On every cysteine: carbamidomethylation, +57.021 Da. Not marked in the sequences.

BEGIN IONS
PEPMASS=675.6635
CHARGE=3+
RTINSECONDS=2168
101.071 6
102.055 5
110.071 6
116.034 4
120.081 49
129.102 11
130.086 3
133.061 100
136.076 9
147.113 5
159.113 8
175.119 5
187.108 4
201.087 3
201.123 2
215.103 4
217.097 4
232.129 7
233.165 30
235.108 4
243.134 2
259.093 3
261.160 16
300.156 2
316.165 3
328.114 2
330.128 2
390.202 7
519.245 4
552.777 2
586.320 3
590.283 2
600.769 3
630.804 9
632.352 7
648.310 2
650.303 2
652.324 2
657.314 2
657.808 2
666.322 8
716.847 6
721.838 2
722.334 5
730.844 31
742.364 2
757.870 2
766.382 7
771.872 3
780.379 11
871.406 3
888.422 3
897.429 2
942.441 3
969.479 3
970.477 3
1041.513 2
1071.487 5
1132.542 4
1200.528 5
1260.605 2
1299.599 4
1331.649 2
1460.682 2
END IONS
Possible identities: {"FLEEAKNHYQAEVFSVN": "secure, 99%"}
Theoretical neutral mass: 2023.9640 Da
Intensity explained: 80%
Bond coverage: 12 of 16
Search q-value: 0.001
Order not shown by the fragments: F1-L2, K6-H8, F14-S15
Explained peaks:
y1	133.061
imm. F	120.081
b12^2+	730.844
a2	233.165
b2	261.160
b13^2+	780.379
imm. Y	136.076
b10^2+	630.804
b11^2+	666.322
int SV-CO	159.113
y2	232.129
b3	390.202
imm. H	110.071
imm. Q	101.071
b12-NH3^2+	722.334
imm. E	102.055
int FS	235.108
y2-NH3	215.103
y1-NH3	116.034
int SV	187.108
b9	1132.542
int FS-H2O	217.097
b4	519.245
int EA	201.087
b8 isotope	970.477
b8	969.479
int EE	259.093
b15-H2O^2+	888.422
b13-NH3^2+	771.872
b12	1460.682
b5	590.283
b10	1260.605
b11-NH3^2+	657.808
int EEA	330.128
b12-H2O^2+	721.838
int LE	243.134
int AEV	300.156
b11	1331.649
b11-H2O^2+	657.314
b15^2+	897.429

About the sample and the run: This one is from Mus musculus. The sample: material: blood plasma. Proteolysis was carried out with trypsin. Fragmented by HCD.